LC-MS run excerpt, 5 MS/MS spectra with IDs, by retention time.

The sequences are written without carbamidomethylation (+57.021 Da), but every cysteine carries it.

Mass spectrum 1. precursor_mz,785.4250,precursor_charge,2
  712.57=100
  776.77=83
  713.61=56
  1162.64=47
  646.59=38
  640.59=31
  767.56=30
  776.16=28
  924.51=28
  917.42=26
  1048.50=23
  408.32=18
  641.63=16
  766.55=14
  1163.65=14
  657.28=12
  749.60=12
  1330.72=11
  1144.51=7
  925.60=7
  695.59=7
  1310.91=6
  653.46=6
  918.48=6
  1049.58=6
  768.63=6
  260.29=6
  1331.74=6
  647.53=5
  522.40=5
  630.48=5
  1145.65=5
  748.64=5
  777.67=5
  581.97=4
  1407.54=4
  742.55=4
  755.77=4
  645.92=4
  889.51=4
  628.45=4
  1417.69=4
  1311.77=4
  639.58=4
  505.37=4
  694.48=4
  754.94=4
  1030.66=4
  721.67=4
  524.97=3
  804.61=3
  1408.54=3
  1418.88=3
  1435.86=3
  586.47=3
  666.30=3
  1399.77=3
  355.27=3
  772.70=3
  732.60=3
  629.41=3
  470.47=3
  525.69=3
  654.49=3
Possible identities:
#1 R(+6)PISADSAIMNPASK(+6)	secure, 99%
Mods: a heavy SILAC label on R1 and a heavy SILAC label on K15 | Calculated monoisotopic mass: 1568.8383 Da | Explained intensity: 52%
Ions assigned: 408.32 is y4+, 522.40 is y5+, 653.46 is y6+, 766.55 is y7+, 924.51 is y9+, 1310.91 is y13+, 260.29 is b2+, 646.59 is b6+, 804.61 is b8+, 917.42 is b9+, 1048.50 is b10+, 1162.64 is b11+, 1330.72 is b13+, 1417.69 is b14+, 505.37 is y5-NH3+, 749.60 is y7-NH3+, 355.27 is b3-H2O+, 628.45 is b6-H2O+, 1030.66 is b10-H2O+, 1144.51 is b11-H2O+, 1399.77 is b14-H2O+, 776.77 is precursor-H2O++, 647.53 is b6+ iso1, 654.49 is y6+ iso1, 918.48 is b9+ iso1, 925.60 is y9+ iso1, 1049.58 is b10+ iso1, 1163.65 is b11+ iso1, 1311.77 is y13+ iso1, 1331.74 is b13+ iso1, 1418.88 is b14+ iso1

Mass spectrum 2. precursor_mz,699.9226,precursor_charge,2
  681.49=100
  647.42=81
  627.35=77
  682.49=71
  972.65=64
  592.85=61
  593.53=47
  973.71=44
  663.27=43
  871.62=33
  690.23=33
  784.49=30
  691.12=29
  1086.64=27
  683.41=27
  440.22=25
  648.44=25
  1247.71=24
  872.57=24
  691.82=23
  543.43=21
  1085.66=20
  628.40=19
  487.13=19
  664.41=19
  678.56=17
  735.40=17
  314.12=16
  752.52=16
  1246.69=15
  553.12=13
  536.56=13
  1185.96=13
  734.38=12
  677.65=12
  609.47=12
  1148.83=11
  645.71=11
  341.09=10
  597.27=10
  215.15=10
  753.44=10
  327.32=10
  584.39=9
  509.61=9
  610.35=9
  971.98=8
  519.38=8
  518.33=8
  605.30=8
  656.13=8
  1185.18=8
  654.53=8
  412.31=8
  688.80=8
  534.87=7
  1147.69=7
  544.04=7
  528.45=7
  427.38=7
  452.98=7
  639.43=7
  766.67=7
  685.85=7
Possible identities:
#1 TIVITSHPGQIVK(+6)	secure, 99%
Mods: a heavy SILAC label on K13 | Calculated monoisotopic mass: 1397.8338 Da | Explained intensity: 37% | Protein's organism: Mus musculus
Ions assigned: 647.42 is y6+, 784.49 is y7+, 871.62 is y8+, 972.65 is y9+, 1085.66 is y10+, 543.43 is y10++, 592.85 is y11++, 215.15 is b2+, 314.12 is b3+, 427.38 is b4+, 528.45 is b5+, 752.52 is b7+, 1147.69 is b11+, 1246.69 is b12+, 734.38 is b7-H2O+, 648.44 is y6+ iso1, 753.44 is b7+ iso1, 872.57 is y8+ iso1, 973.71 is y9+ iso1

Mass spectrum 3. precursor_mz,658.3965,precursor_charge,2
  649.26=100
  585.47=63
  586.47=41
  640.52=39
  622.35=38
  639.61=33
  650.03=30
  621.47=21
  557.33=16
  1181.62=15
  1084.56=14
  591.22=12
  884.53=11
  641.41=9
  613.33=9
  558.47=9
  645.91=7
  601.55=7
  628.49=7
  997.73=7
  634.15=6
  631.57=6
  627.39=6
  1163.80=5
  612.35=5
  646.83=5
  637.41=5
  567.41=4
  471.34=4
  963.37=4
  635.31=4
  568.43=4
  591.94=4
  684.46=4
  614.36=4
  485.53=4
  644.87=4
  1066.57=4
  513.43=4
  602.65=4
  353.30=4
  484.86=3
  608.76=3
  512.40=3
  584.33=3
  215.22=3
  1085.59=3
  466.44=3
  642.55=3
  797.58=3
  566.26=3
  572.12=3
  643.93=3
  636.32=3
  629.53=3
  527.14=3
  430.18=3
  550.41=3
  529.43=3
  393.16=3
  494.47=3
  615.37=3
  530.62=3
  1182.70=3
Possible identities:
#1 K(+6)PSISITTESLK(+6)	secure, 99%
Mods: a heavy SILAC label on K1 and a heavy SILAC label on K12 | Calculated monoisotopic mass: 1314.7797 Da | Explained intensity: 29% | Protein's organism: Mus musculus
Ions assigned: 353.30 is y3+, 684.46 is y6+, 797.58 is y7+, 884.53 is y8+, 997.73 is y9+, 1084.56 is y10+, 1181.62 is y11+, 591.22 is y11++, 566.26 is y5-NH3+, 1066.57 is y10-H2O+, 215.22 is b2-NH3+, 649.26 is precursor-H2O++, 1085.59 is y10+ iso1, 1182.70 is y11+ iso1

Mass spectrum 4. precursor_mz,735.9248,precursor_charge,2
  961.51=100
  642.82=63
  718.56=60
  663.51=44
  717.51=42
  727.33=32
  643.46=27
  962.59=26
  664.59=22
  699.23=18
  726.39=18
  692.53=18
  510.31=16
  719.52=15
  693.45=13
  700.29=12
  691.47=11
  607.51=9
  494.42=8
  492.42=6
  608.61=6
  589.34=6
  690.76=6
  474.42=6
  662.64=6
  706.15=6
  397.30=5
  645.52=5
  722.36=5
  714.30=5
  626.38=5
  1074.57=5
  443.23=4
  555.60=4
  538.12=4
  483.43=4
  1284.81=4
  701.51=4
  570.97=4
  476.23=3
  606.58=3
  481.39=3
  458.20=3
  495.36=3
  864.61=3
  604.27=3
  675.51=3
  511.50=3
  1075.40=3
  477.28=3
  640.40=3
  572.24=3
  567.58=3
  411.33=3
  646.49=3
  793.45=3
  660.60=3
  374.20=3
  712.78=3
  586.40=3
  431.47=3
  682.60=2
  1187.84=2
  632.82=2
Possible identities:
#1 VSPLLPATHVTMAK(+6)	secure, 99%
Mods: a heavy SILAC label on K14 | Calculated monoisotopic mass: 1469.8371 Da | Explained intensity: 42% | Protein's organism: Mus musculus
Ions assigned: 692.53 is y6+, 793.45 is y7+, 864.61 is y8+, 961.51 is y9+, 1074.57 is y10+, 1187.84 is y11+, 1284.81 is y12+, 642.82 is y12++, 397.30 is b4+, 510.31 is b5+, 607.51 is b6+, 492.42 is b5-H2O+, 589.34 is b6-H2O+, 727.33 is precursor-H2O++, 511.50 is b5+ iso1, 962.59 is y9+ iso1, 1075.40 is y10+ iso1

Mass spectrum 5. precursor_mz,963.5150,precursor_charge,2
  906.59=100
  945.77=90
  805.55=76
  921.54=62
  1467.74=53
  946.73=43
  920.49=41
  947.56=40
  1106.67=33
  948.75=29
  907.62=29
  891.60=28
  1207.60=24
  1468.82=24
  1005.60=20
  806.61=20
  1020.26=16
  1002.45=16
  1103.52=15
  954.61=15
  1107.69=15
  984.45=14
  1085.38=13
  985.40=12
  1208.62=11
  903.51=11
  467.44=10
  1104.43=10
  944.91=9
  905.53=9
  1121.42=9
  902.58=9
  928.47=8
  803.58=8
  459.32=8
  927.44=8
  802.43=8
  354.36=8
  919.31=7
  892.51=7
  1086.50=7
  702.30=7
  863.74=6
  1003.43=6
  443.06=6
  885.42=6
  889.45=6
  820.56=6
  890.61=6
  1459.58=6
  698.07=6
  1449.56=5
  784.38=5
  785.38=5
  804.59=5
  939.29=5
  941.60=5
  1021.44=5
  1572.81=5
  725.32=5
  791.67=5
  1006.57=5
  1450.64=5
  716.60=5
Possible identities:
#1 LSGSNPYTTVTPQIINSK(+6)	secure, 99%
Mods: a heavy SILAC label on K18 | Calculated monoisotopic mass: 1925.0201 Da | Explained intensity: 58% | Protein's organism: Mus musculus
Ions assigned: 354.36 is y3+, 467.44 is y4+, 805.55 is y7+, 906.59 is y8+, 1005.60 is y9+, 1106.67 is y10+, 1207.60 is y11+, 1467.74 is y13+, 791.67 is y14++, 863.74 is y16++, 459.32 is b5+, 820.56 is b8+, 921.54 is b9+, 1020.26 is b10+, 1121.42 is b11+, 1459.58 is b14+, 1572.81 is b15+, 889.45 is y8-NH3+, 702.30 is b7-NH3+, 802.43 is b8-H2O+, 903.51 is b9-H2O+, 1002.45 is b10-H2O+, 1103.52 is b11-H2O+, 954.61 is precursor-H2O++, 806.61 is y7+ iso1, 907.62 is y8+ iso1, 1006.57 is y9+ iso1, 1021.44 is b10+ iso1, 1104.43 is b11-H2O+ iso1, 1107.69 is y10+ iso1, 1208.62 is y11+ iso1, 1468.82 is y13+ iso1

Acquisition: In terms of species, the sample is from Mus musculus. Sample conditions: strain: TtT/GF; material: cultured cells; silac mix: vehicle (light) and TGFβ (heavy); fraction: fraction 23. Protease for the digest: trypsin. Instrument for these spectra: LTQ Orbitrap. Fragment masses are of low resolution, good to about 0.5 m/z.